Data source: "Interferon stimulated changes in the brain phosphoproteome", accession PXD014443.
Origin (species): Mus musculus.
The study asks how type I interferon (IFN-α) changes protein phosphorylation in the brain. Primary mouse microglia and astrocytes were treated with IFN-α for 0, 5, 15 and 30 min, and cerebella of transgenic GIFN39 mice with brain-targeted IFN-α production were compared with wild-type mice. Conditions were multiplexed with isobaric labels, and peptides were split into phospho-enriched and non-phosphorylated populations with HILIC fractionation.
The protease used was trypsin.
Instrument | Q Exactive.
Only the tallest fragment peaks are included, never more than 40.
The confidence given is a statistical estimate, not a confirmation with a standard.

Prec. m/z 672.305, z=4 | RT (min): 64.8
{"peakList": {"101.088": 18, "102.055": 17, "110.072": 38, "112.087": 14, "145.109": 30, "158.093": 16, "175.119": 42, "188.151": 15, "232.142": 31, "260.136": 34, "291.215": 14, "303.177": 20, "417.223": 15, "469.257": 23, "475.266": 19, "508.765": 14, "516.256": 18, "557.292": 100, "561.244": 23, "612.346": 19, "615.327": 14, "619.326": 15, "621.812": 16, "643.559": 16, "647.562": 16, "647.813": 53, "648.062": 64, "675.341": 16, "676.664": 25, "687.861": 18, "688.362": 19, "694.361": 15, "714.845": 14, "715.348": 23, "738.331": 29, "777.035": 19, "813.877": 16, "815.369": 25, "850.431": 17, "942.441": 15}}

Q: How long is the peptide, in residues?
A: The peptide has 22 residues.

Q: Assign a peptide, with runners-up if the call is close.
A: [+144.1021]-DWDK[+144.1021]ES[+79.9663]EGEEPAGGRAEAAASR, very strong

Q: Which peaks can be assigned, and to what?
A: 175.119: y1, 475.266: y5, 675.341: y7, 508.765: y11^2, 557.292: y12^2, 621.812: y13^2, 714.845: y15^2, 260.136: b1, 561.244: b3, 417.223: b4^2, 158.093: y1-17, 813.877: y17-98^2, 516.256: b6-98^2, 738.331: b10-98^2, 232.142: a1, 647.813: parent-98^4, 102.055: Imm-E, 112.087: Imm-R-17, 145.109: intact tag, 648.062: parent-98^4+i, 715.348: y15^2+i

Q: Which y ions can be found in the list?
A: y1, y5, y7, y11, y12, y13 and y15.